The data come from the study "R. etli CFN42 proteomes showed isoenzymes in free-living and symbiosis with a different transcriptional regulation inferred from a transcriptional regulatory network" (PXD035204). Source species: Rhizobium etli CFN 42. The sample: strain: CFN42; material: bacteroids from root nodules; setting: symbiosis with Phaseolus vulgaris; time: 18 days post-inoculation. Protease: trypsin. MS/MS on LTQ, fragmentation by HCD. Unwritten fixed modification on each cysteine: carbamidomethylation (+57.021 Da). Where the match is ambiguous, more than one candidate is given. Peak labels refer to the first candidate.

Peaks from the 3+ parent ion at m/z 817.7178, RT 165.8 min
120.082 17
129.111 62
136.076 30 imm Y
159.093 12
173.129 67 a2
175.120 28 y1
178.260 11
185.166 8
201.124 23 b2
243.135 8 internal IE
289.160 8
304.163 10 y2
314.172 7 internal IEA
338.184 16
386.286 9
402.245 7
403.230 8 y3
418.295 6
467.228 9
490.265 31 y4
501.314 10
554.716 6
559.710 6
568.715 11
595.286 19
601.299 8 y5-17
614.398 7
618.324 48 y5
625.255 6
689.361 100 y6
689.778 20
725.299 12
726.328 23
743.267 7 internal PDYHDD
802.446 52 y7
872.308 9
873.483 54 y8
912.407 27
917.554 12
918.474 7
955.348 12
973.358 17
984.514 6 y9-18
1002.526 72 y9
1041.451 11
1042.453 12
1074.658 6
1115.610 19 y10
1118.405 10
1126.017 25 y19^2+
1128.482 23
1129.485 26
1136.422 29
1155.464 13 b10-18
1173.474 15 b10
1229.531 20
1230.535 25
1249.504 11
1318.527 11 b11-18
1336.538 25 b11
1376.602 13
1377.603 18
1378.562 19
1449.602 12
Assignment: TVPDYHDDETYIEALAQSVER
Confidence: 0.99
Mods: none | Calculated mass: 2450.1238 Da | Source protein: Ferrochelatase (hemH, Q2K4C4) | Protein positions: 177-197 | Taxon: Rhizobium etli | Measured neutral mass: 2450.132 Da | Stretches of unproven order: T1-V2, P3-T10